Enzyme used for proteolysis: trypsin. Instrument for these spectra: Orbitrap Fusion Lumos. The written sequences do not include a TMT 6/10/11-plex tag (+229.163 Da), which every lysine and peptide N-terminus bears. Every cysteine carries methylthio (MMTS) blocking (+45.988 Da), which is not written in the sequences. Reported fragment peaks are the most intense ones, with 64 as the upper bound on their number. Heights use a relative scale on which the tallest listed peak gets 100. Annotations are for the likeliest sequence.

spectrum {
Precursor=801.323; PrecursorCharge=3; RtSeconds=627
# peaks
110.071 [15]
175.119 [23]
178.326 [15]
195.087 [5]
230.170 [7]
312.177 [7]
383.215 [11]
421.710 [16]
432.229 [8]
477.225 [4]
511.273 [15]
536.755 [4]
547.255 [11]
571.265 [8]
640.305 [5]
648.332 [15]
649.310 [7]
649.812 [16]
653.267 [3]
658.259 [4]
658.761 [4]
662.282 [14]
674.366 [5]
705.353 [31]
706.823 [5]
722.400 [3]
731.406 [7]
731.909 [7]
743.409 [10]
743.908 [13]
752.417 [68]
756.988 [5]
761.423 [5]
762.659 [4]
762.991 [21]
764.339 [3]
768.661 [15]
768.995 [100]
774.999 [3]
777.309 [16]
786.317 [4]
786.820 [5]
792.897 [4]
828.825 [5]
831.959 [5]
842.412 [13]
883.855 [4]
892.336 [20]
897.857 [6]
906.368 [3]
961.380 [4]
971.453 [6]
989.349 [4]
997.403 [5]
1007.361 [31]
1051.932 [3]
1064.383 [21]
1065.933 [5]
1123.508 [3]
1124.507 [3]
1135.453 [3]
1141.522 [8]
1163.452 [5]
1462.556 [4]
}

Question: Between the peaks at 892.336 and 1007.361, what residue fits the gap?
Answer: The gap comes to 115.025. The residue that fits is aspartate (D), residue mass 115.027.

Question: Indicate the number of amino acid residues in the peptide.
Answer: Residues: 19.

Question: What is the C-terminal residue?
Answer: R, that is, arginine.

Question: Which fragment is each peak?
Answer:
ion	m/z
b7	1007.361
y6	705.353
y1	175.119
b8	1064.383
b6	892.336
b5	777.309
y7²⁺	421.710
H immonium	110.071
precursor-H3PO4³⁺	768.661
y4	511.273
y5	648.332
b4	662.282
y7	842.412
y3	383.215
b3	547.255
y10-H3PO4	1141.522
y10-H3PO4²⁺	571.265
b2	432.229
y2	312.177
whole tag	230.170
y12-H3PO4²⁺	649.310
y8	971.453
HG internal	195.087
y13-H3PO4²⁺	706.823
b14-H3PO4²⁺	828.825
b9	1163.452
y9²⁺	536.755
b7-H2O	989.349
y8-H2O²⁺	477.225
b12-H3PO4	1462.556
b16-H3PO4²⁺	961.380
a9	1135.453
y14-H3PO4²⁺	764.339

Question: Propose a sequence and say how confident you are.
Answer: SDDDDDDGVS[+79.9663]TEHGHQAHR [high]; else SDDDDDDGVST[+79.9663]EHGHQAHR [very low]